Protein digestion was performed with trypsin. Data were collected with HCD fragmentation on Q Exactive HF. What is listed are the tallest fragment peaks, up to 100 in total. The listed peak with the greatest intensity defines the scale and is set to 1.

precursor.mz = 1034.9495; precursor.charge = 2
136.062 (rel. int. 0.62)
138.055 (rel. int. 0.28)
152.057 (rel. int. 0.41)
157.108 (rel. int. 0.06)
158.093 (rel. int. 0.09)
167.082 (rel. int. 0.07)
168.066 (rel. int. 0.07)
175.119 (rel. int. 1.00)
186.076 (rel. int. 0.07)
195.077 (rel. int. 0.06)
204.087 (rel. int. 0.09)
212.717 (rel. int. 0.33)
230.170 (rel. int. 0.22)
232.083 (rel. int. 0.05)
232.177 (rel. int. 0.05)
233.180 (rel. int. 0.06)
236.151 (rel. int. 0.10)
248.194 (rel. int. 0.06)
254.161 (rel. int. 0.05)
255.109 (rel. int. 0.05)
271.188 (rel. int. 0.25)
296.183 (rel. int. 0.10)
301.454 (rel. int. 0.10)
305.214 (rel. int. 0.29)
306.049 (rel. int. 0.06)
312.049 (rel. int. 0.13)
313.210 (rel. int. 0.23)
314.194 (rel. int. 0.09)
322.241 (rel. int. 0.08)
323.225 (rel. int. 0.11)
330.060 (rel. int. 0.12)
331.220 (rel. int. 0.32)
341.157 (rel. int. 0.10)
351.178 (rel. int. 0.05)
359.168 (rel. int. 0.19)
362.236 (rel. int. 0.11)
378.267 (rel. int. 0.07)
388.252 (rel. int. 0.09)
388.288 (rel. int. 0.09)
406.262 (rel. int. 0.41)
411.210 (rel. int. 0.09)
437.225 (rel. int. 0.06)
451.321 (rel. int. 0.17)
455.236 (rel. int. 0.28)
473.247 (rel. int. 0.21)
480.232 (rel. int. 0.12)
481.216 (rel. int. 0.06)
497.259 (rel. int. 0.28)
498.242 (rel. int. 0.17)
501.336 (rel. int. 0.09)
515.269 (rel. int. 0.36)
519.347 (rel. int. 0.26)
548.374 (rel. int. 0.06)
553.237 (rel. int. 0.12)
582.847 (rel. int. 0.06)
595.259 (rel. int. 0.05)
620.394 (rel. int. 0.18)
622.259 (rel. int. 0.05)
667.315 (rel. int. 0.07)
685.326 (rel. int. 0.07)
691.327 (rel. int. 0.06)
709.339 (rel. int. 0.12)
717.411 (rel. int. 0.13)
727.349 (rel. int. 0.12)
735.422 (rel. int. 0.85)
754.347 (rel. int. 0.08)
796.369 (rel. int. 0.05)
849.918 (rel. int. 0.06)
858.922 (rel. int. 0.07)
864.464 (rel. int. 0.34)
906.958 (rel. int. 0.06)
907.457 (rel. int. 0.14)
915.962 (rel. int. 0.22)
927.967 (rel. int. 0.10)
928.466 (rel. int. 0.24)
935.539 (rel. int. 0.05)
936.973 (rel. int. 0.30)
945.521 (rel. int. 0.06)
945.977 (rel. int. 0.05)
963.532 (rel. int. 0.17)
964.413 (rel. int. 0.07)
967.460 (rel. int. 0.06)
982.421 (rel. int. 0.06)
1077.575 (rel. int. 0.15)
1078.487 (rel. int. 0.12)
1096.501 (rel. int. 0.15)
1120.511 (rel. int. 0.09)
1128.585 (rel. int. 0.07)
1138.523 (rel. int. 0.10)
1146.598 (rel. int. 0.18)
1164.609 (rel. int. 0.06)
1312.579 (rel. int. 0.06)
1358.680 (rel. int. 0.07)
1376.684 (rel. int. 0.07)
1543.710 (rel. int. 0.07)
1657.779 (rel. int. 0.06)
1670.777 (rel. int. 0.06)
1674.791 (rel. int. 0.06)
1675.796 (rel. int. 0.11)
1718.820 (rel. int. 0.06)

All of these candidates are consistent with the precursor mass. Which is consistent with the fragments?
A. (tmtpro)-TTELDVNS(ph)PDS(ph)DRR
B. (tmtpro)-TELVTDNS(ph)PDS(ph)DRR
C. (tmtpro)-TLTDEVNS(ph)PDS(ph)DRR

(tmtpro)-TLTDEVNS(ph)PDS(ph)DRR (C). Matches among the b and y ions: 6 for A, 5 for B and 9 for C.

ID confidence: near certain, 99%
Fragment annotation:
mz,ion
157.108,y1-H2O
158.093,y1-NH3
175.119,y1
305.214,tag ion
313.210,y2-H2O
314.194,y2-NH3
331.220,y2
378.267,a1
406.262,b1
501.336,b2-H2O
515.269,y4-H3PO4
519.347,b2
620.394,b3
717.411,b4-H2O
727.349,y6-H3PO4
735.422,b4
864.464,b5
935.539,a6
945.521,b6-H2O
963.532,b6
1077.575,b7
1146.598,b8-H3PO4
1358.680,b10-H3PO4